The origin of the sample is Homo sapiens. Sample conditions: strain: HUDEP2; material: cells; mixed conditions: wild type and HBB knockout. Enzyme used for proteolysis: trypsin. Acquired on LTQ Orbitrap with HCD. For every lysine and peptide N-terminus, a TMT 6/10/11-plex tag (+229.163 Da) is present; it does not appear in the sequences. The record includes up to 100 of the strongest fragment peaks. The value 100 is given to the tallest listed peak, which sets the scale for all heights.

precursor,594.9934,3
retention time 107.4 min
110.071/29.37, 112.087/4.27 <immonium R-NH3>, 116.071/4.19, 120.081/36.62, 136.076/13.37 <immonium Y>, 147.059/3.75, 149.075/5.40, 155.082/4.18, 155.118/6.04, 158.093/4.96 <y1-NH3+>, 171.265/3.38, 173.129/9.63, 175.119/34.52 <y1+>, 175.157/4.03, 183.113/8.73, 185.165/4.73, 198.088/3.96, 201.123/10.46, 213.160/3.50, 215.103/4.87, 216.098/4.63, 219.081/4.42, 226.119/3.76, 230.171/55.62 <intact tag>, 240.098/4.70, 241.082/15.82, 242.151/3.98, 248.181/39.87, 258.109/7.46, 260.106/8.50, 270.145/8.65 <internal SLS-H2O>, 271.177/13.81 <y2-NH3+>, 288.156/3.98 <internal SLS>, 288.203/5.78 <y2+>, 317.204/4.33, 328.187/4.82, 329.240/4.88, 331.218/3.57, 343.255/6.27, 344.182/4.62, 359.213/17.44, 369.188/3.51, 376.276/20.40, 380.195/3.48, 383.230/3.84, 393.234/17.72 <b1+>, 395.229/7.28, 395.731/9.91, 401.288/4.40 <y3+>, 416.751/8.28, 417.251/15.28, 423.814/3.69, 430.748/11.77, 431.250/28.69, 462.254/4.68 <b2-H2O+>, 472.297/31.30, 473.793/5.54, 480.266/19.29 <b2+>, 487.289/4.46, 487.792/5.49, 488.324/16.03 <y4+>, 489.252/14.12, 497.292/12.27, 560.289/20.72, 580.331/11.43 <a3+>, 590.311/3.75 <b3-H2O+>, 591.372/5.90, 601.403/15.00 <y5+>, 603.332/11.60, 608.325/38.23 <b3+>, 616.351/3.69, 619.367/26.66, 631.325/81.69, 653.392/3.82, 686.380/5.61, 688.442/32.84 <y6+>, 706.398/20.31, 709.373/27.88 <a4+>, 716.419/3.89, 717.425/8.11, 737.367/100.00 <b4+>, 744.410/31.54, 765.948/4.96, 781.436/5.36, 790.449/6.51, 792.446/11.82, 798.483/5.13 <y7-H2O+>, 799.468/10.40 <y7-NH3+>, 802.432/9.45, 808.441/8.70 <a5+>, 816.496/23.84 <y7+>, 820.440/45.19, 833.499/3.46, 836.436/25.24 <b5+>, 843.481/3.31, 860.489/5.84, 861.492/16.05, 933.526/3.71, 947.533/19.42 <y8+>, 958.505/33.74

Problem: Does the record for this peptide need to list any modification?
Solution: No, there is none to report.

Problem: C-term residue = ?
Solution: Arginine (R).

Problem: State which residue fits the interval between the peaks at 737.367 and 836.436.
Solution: Measured gap 99.069 versus residue mass 99.068: a match to valine (V).

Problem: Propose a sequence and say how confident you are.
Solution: YSQEVMQSLSILR
Estimated confidence: confident
Next best: none found

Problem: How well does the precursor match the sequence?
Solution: Compared with the calculated m/z (594.9922), the error amounts to +2.0 ppm.

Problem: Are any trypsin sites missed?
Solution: No missed cleavages.

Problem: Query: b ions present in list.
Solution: b1, b2, b3, b4 and b5.

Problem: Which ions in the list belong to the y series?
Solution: y1, y2, y3, y4, y5, y6, y7 and y8.